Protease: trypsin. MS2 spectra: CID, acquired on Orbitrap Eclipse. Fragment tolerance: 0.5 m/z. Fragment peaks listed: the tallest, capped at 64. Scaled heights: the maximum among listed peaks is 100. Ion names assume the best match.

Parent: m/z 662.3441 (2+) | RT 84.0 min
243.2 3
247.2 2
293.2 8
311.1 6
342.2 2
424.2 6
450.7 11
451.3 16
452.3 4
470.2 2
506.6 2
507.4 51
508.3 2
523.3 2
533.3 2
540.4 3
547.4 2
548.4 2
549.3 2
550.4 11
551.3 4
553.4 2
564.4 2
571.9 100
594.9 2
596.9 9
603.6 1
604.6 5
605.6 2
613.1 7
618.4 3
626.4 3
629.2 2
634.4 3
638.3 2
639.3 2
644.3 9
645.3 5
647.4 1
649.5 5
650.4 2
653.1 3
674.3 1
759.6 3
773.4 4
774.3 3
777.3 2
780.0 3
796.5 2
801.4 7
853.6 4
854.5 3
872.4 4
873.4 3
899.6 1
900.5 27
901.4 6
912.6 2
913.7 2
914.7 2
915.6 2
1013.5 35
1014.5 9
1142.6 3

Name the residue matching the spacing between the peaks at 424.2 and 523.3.
The match is valine (V): gap 99.1, residue mass 99.1.

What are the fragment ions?
311.1: y2 | 424.2: y3 | 523.3: y4 | 638.3: b3 | 801.4: b4 | 900.5: b5 | 1013.5: b6 | 1142.6: b7 | 293.2: y2-H2O | 773.4: a4 | 901.4: b5 M+1 | 1014.5: b6 M+1

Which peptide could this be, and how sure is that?
1. [TMTpro]-GEFYVIEY (0.99)

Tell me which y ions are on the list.
y2, y3 and y4.

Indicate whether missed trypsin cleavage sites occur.
Missed cleavages: none.

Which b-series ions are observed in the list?
b3, b4, b5, b6 and b7.

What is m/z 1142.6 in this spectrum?
m/z 1142.6 = b7; the first 7 residues (GEFYVIE), charge 1+.